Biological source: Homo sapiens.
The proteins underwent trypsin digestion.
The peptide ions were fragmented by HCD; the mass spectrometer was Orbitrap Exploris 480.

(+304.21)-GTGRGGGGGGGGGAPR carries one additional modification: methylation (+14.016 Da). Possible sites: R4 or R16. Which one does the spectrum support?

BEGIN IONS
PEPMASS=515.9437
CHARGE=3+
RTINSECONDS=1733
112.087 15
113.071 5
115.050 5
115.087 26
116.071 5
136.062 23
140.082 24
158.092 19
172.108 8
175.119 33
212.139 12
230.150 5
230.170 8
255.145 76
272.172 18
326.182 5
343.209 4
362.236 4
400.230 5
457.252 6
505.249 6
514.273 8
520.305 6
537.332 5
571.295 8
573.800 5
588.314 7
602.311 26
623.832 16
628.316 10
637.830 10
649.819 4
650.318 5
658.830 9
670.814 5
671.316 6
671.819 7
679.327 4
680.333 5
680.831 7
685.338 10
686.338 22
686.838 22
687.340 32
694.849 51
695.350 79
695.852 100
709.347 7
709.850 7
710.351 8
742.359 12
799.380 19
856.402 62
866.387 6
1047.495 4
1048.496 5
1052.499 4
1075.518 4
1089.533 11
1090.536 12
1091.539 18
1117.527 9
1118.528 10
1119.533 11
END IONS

Take y1 at 175.119, b13++ at 602.311 and y12 at 856.402: this evidence fits R4 and not R16. The modification is assigned to R4: (+304.21)-GTGR(+14.02)GGGGGGGGGAPR.

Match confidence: very likely, 90%
Labelled peaks: R-NH3 immonium at 112.087, y1-NH3 at 158.092, y3++ at 172.108, y1 at 175.119, y2-NH3 at 255.145, y2 at 272.172, y3-NH3 at 326.182, y3 at 343.209, b1 at 362.236, y4 at 400.230, y5 at 457.252, y13-NH3++ at 505.249, y6 at 514.273, b3 at 520.305, y7 at 571.295, b12++ at 573.800, b13++ at 602.311, y8 at 628.316, b14++ at 637.830, y9 at 685.338, y10 at 742.359, y11 at 799.380, y12 at 856.402